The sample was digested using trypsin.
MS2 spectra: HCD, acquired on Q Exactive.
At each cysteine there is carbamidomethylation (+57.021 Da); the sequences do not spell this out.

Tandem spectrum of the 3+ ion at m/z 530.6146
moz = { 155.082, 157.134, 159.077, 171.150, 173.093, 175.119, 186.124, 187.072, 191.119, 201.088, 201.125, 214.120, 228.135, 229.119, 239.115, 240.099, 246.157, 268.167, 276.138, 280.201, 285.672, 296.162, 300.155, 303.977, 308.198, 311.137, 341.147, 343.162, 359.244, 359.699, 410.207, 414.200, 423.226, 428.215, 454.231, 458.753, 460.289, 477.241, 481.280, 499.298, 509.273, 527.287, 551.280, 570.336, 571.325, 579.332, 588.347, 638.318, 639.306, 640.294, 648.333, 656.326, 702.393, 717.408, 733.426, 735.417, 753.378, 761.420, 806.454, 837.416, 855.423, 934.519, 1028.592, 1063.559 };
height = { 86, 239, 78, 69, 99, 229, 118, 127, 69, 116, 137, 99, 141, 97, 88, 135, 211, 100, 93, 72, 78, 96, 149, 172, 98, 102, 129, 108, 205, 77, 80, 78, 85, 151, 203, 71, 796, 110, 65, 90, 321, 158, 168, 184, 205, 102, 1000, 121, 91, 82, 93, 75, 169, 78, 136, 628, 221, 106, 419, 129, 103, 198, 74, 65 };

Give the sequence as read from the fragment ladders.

The precursor has m/z 530.6146 and charge 3+, which gives a neutral mass of 1588.822 Da.

y ions in order from the C-terminus, measured from water plus a proton (19.018):
y1 175.119: +156.101 = R
y2 246.157: +71.038 = A
y3 359.244: +113.087 = L/I
y4 460.289: +101.045 = T
y5 588.347: +128.058 = Q
y6 735.417: +147.070 = F
y7 806.454: +71.037 = A
y8 934.519: +128.065 = Q
y9 1063.559: +129.040 = E
End of the y ladder to MH+: 526.27 = a gap (residues unknown)

b ladder, starting at 1.007 for a proton, read from the N-terminus:
b2 201.088: +200.081 = a gap consistent with A + E
b4 428.215: +227.127 = a gap consistent with A + R, or L/I + N, or Q + V
b5 527.287: +99.072 = V
b6 656.326: +129.039 = E
b8 855.423: +199.097 = a gap consistent with A + Q

Putting the steps together: [200.081][227.127]VEQAFQTLAR. This is not a full sequence. Leu and Ile weigh the same, so both are written L.

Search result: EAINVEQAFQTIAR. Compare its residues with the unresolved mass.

200.081 = EA (calculated 200.080)
227.127 = IN (calculated 227.127)
The peptide's calculated mass is 1588.821 Da.

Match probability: 0.99
Marked peaks: 173.09 a_2 | 175.12 y_1 | 186.12 internal-NV-CO | 201.09 b_2 | 201.13 internal-VE-CO | 214.12 internal-NV | 228.14 internal-IN | 229.12 internal-VE | 246.16 y_2 | 285.67 y_5-H2O^2 | 296.16 b_3-H2O | 343.16 internal-NVE | 359.24 y_3 | 359.70 y_6-NH3^2 | 410.21 b_4-H2O | 428.22 b_4 | 458.75 y_8-H2O^2 | 460.29 y_4 | 509.27 b_5-H2O | 527.29 b_5 | 570.34 y_5-H2O | 571.33 y_5-NH3 | 588.35 y_5 | 638.32 b_6-H2O | 639.31 b_6-NH3 | 656.33 b_6 | 717.41 y_6-H2O | 735.42 y_6 | 806.45 y_7 | 837.42 b_8-H2O | 855.42 b_8 | 934.52 y_8 | 1063.56 y_9